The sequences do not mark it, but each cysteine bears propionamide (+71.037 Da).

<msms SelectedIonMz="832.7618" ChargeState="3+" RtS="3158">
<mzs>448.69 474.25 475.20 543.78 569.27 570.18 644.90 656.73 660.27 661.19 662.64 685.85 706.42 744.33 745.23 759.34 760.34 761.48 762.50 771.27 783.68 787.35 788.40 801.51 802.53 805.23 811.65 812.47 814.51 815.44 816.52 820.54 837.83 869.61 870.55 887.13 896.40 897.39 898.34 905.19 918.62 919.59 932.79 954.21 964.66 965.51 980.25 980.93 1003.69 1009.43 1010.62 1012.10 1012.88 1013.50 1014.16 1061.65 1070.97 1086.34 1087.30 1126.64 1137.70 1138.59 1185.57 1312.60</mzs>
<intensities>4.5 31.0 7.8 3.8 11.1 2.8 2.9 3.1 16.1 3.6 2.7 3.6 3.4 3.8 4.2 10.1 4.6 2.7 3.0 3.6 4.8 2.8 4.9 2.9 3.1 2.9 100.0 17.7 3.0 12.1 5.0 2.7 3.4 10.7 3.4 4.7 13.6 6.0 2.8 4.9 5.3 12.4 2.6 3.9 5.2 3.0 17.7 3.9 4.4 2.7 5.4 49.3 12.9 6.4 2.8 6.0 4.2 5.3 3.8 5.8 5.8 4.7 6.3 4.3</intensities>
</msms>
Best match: AERPDTM[Oxidation]LGVVCGALHVADVSLR
P(correct): 99%
Monoisotopic mass: 2495.2625 Da
Error: +0.4 ppm
Share of listed intensity explained: 36%
Protein match: Acetyl-CoA carboxylase 1 (Acaca, Q5SWU9)
Residues: 622-644
Residues whose order the peaks leave open: A1-V11, G13-A14, A18-D19, V20-R23
Explained peaks:
y4 474.25
y4 13C 475.20
b5 or y11^2+ 569.27
y6 660.27
y6 13C 661.19
b14^2+ 744.33
y7 759.34
y7 13C 760.34
b16^2+ 869.61
y8 896.40
y8 13C 897.39
y9 1009.43
b19^2+ 1012.10
y11 1137.70
y11 13C 1138.59
b11 1185.57

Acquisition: The biological source of the sample is Mus musculus. Experimental condition: strain: male embryonic stem cells, Xist-TetOP; material: differentiating embryonic stem cells; treatment: doxycycline (Xist induction); dose: 1.5 µg/ml; time: day 3 of differentiation; medium: LIF withdrawal differentiation medium (DMEM, 10% FBS); extract: Xist ChIRP pull-down, SDS-PAGE separated. For digestion, trypsin was used. For these measurements the instrument was LTQ Orbitrap Velos. Low-resolution MS/MS; allow 0.5 m/z on fragment masses.